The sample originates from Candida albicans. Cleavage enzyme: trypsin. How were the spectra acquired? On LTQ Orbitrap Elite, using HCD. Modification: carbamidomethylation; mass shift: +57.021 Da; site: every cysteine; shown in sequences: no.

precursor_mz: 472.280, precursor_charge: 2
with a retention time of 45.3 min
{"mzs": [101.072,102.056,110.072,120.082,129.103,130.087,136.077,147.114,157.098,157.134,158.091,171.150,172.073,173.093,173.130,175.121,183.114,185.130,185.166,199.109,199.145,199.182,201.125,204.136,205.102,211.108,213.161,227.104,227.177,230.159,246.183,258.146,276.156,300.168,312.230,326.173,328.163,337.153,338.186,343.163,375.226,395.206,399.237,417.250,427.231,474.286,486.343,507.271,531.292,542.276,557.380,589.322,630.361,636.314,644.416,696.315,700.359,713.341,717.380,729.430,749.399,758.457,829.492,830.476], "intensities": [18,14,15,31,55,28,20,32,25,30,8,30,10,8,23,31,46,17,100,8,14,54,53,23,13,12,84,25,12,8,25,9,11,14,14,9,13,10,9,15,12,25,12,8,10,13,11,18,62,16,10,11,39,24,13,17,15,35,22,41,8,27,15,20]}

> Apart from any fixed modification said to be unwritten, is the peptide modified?
The answer is no.

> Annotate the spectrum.
immonium Q (101.072), immonium E (102.056), y(1)-H2O (129.103), y(1)-NH3 (130.087), y(1) (147.114), a(2) (199.182), b(2) (227.177), y(2)-H2O (258.146), y(2) (276.156), y(3) (375.226), y(5) (589.322), y(6)-NH3 (700.359), y(6) (717.380)

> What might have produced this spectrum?
ILQDVVEK [near certain, 99%]

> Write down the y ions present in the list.
y1, y2, y3, y5 and y6.

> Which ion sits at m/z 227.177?
m/z 227.177: b(2), the first 2 residues (IL), charge 1+.